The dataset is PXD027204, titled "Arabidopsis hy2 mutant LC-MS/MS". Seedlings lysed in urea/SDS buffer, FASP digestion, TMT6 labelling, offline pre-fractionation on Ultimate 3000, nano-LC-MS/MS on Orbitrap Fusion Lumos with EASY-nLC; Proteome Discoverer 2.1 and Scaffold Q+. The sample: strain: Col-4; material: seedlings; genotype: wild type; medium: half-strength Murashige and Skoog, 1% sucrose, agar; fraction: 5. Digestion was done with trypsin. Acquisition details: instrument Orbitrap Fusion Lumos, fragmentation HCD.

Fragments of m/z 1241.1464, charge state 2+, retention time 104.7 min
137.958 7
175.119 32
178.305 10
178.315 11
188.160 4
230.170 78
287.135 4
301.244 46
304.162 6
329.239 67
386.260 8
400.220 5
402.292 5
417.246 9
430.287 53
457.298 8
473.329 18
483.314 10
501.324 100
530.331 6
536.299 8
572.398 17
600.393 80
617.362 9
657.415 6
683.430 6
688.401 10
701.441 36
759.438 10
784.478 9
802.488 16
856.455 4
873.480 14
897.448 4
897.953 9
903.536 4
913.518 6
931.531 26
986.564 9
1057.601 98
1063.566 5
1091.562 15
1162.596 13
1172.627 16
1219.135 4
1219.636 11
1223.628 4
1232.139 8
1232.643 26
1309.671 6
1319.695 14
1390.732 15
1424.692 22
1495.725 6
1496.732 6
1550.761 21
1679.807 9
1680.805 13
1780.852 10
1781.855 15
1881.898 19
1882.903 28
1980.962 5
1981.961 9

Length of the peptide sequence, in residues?
21 amino acid residues.

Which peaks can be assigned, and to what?
175.119: y1; 230.170: tag ion; 287.135: y2-NH3; 301.244: a1; 304.162: y2; 329.239: b1; 400.220: y3-NH3; 402.292: a2; 417.246: y3; 430.287: b2; 473.329: a3; 483.314: b3-H2O; 501.324: b3; 530.331: y4; 572.398: a4; 600.393: b4; 617.362: y5; 683.430: b5-H2O; 688.401: y6; 701.441: b5; 759.438: y7; 784.478: b6-H2O; 802.488: b6; 856.455: y8-NH3; 873.480: y8; 903.536: a7; 913.518: b7-H2O; 931.531: b7; 986.564: y9; 1057.601: y10; 1063.566: a8; 1091.562: b8; 1162.596: b9; 1172.627: y11; 1232.139: parent-H2O²⁺; 1232.643: parent-NH3²⁺; 1309.671: b10; 1319.695: y12; 1390.732: y13; 1424.692: b11; 1495.725: b12; 1496.732: b12 M+1; 1550.761: y14; 1679.807: y15; 1680.805: y15 M+1; 1780.852: y16; 1781.855: y16 M+1; 1881.898: y17; 1882.903: y17 M+1; 1980.962: y18; 1981.961: y18 M+1

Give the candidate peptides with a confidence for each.
[TMT6plex]-VTAVTTEC[Carbamidomethyl]AFDALNAASLLER
Confidence: confident, 99%
Other candidates: -

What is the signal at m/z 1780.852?
m/z 1780.852 is assigned as y16, that is, the last 16 residues (TECAFDALNAASLLER), charge 1+.

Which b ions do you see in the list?
b1, b2, b3, b4, b5, b6, b7, b8, b9, b10, b11 and b12.

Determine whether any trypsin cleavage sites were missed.
No missed sites.

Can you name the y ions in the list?
y1, y2, y3, y4, y5, y6, y7, y8, y9, y10, y11, y12, y13, y14, y15, y16, y17 and y18.